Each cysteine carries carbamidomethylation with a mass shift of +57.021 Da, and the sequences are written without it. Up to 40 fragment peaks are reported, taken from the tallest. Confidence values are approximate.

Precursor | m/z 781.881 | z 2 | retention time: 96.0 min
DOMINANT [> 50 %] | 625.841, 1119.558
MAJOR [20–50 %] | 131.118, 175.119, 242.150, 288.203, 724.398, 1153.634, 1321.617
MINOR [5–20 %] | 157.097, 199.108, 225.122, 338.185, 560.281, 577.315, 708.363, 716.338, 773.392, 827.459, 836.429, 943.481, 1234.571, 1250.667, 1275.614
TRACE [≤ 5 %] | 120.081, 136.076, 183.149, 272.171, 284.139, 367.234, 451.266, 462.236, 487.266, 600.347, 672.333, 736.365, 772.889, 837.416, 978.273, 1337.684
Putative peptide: LQSDPWQQELYR, 99%
Modifications: none | Formula: C70H103N19O22 | Calculated monoisotopic mass: 1561.7525 Da | Explained intensity: 45% | Bond coverage: 8 of 11 | Protein: Very long-chain specific acyl-CoA dehydrogenase, mitochondrial (ACADVL, P49748) | Position in protein: 621-632 | Order not shown by the fragments: L1-Q2, P5-W6, Q8-E9
Peak assignments:
136.08	immonium Y
175.12	y_1
225.12	b_2-17
242.15	b_2
284.14	int. PW
338.19	y_2
451.27	y_3
560.28	y_8(2+)
708.36	y_5
716.34	y_11-18(2+)
836.43	y_6
1119.56	y_8
1234.57	y_9
1321.62	y_10

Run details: The biological source of the sample is Homo sapiens. Sample details: method: Q Exactive, LC-MS/MS. Fragmentation technique: HCD.